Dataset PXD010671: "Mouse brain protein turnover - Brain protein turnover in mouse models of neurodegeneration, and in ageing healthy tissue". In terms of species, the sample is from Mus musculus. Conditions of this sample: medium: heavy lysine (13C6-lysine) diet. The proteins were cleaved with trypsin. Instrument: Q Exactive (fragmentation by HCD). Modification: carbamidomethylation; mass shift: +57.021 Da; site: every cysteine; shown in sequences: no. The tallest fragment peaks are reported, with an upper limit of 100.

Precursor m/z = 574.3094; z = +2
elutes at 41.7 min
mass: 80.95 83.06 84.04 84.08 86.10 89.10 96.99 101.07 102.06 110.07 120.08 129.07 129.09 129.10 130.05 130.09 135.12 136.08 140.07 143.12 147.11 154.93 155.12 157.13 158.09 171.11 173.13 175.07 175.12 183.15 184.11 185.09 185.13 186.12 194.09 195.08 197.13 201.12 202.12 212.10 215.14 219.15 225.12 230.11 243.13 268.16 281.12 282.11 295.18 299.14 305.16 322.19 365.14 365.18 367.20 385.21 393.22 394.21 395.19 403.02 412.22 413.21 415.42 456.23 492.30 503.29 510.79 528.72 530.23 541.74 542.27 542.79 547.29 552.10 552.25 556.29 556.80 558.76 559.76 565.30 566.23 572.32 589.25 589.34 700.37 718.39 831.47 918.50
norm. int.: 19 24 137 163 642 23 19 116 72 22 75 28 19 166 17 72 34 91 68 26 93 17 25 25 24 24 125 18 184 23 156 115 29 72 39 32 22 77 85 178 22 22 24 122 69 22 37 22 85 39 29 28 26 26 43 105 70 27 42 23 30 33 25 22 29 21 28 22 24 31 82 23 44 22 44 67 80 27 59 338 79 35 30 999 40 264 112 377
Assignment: QTSLEPVAFR [very strong]
Modified residues: none | Calculated mass: 1146.6033 Da | Error: +0.8 ppm | Bond coverage: 8 of 9 | Source protein: Coronin-7 (Coro7, Q9D2V7) | Position in protein: 802-811 | Organism: Mus musculus
Ion assignments: y1 175.12; y2 322.19; y3 393.22; y4 492.30; y5 589.34; y5^2+ 295.18; y6 718.39; y7 831.47; y8 918.50; b2 230.11; y1-17 158.09; y2-17 305.16; y5-17 572.32; y6-18 700.37; b2-18 212.10; b3-18 299.14; b4-18 412.22; a1 101.07; a2 202.12; parent-18^2+ 565.30; internal-VA-28 143.12; internal-VA 171.11; internal-SL-28 173.13; internal-PV 197.13; internal-SL 201.12; internal-LE-28 215.14; internal-LE-18 225.12; internal-LE 243.13; internal-PVA 268.16; imm(E-18) 84.04; imm(L/I) 86.10; imm(E) 102.06; imm(F) 120.08